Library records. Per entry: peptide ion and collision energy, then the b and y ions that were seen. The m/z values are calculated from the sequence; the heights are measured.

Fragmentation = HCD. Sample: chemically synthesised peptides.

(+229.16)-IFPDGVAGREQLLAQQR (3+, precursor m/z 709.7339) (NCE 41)
175.119	490	y1+
303.178	90	y2+
343.254	679	b1+
431.236	100	y3+
490.323	529	b2+
502.273	230	y4+
571.325	20	y9++
571.830	50	b9++
599.836	20	y10++
615.357	210	y5+
635.355	50	y11++
636.351	50	b10++
700.380	170	b11++
702.402	330	b4+
713.400	999	y13++
728.441	170	y6+
756.922	120	b12++
759.424	340	b5+
770.913	40	y14++
813.464	100	b13++
819.440	160	y15++
848.983	50	b14++
856.500	140	y7+
858.492	120	b6+
892.974	160	y16++
913.012	30	b15++
929.529	30	b7+
977.041	40	b16++
985.543	340	y8+
986.551	230	b8+
1269.702	20	y11+

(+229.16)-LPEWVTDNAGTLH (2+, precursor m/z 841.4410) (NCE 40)
156.077	999	y1+
269.161	150	y2+
343.254	490	b1+
370.208	20	y3+
427.230	50	y4+
440.307	20	b2+
498.267	30	y5+
569.350	310	b3+
612.310	30	y6+
755.429	340	b4+
828.385	20	y8+
854.497	160	b5+
955.545	40	b6+
1070.572	90	b7+
1184.615	40	b8+
1255.652	20	b9+
1312.673	20	b10+

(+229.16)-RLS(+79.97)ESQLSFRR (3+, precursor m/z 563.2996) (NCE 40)
175.119	999	y1+
193.639	200	b1++
239.648	10	y3++
250.181	40	b2++
283.164	40	y4++
339.706	30	y5++
386.271	100	b1+
403.735	30	y6++
447.251	190	y7++
478.288	80	y3+
505.747	20	b6++
511.773	20	y8++
565.320	70	y4+
678.405	60	y5+
1010.487	30	b6+

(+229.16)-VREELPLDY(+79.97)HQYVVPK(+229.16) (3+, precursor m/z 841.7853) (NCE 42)
329.239	30	b1+
372.216	40	b4++
376.276	250	y1+
428.758	30	b5++
473.328	999	y2+
477.285	60	b6++
485.340	20	b2+
533.827	40	b7++
572.397	140	y3+
591.340	260	b8++
614.382	30	b3+
671.465	40	y4+
712.855	70	b9++
743.425	120	b4+
781.384	50	b10++
834.529	50	y5+
845.414	40	b11++
856.509	80	b5+
962.587	10	y6+
1066.646	20	b7+
1181.673	210	b8+
1424.702	20	b9+

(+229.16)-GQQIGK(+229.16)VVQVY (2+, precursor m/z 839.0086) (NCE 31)
182.081	20	y1+
281.150	10	y2+
287.192	30	b1+
409.208	10	y3+
415.250	60	b2+
535.840	180	b6++
543.309	110	b3+
585.374	330	b7++
634.908	470	b8++
656.393	80	b4+
698.937	999	b9++
713.414	20	b5+
748.472	519	b10++
964.603	10	y6+
1021.624	70	y7+
1070.672	20	b6+
1134.708	30	y8+
1169.741	30	b7+
1262.767	20	y9+
1268.809	30	b8+

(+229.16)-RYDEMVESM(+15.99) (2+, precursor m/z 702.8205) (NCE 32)
166.053	280	y1+
253.085	340	y2+
382.128	20	y3+
386.271	40	b1+
397.206	220	b4++
462.726	360	b5++
481.196	20	y4+
512.260	390	b6++
549.335	10	b2+
576.781	999	b7++
620.297	420	b8++
664.362	280	b3+
793.404	160	b4+
924.445	310	b5+
1023.513	270	b6+
1152.556	410	b7+
1239.588	90	b8+

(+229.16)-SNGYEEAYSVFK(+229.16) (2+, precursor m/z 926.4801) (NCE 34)
317.202	340	b1+
376.276	879	y1+
431.245	310	b2+
488.267	240	b3+
523.344	999	y2+
622.413	330	y3+
651.330	300	b4+
709.445	609	y4+
780.373	430	b5+
872.508	440	y5+
909.415	669	b6+
943.545	450	y6+
980.452	519	b7+
1072.588	260	y7+
1143.516	350	b8+
1201.630	180	y8+
1230.548	370	b9+
1329.616	180	b10+
1364.694	50	y9+
1421.715	100	y10+
1476.684	180	b11+
1535.758	70	y11+

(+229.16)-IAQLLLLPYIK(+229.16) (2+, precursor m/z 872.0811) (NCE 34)
343.254	180	b1+
376.276	280	y1+
414.291	130	b2+
489.360	90	y2+
542.350	200	b3+
652.423	60	y3+
655.434	300	b4+
749.476	999	y4+
768.518	340	b5+
862.560	230	y5+
881.602	490	b6+
975.644	120	y6+
994.686	400	b7+
1088.728	90	y7+
1201.812	60	y8+
1329.871	20	y9+
1367.886	20	b10+
1400.908	50	y10+

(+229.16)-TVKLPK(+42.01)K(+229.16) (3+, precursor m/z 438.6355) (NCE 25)
279.694	280	b3++
322.221	999	y3++
336.236	50	b4++
376.276	120	y1+
378.763	120	y4++
384.763	10	b5++
469.815	20	b6++
546.381	80	y2+
558.381	539	b3+
643.434	589	y3+
671.465	200	b4+
756.518	10	y4+

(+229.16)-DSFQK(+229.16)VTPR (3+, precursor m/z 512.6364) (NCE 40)
175.119	470	y1+
272.172	320	y2+
345.197	400	b1+
373.219	120	y3+
415.276	50	y5++
432.229	340	b2+
472.288	110	y4+
479.306	60	y6++
532.811	999	b5++
552.840	70	y7++
579.298	310	b3+
582.345	390	b6++
596.356	609	y8++
632.869	240	b7++
707.356	230	b4+
829.546	30	y5+
957.604	20	y6+
1064.614	40	b5+

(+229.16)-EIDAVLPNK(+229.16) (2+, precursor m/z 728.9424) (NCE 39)
359.213	509	b1+
376.276	260	y1+
472.297	150	b2+
490.319	90	y2+
587.371	999	y3+
658.361	599	b4+
700.456	330	y4+
757.429	649	b5+
799.524	60	y5+
870.513	400	b6+
985.588	50	y7+
1098.672	30	y8+

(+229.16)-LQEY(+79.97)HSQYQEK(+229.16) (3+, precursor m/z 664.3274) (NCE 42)
343.254	330	b1+
376.276	729	y1+
471.313	400	b2+
490.726	360	b5++
505.318	589	y2+
534.242	340	b6++
574.799	30	y7++
598.271	120	b7++
600.355	999	b3+
633.377	440	y3+
679.803	20	b8++
796.440	340	y4+
843.385	539	b4+
924.499	80	y5+
980.444	30	b5+
1011.531	120	y6+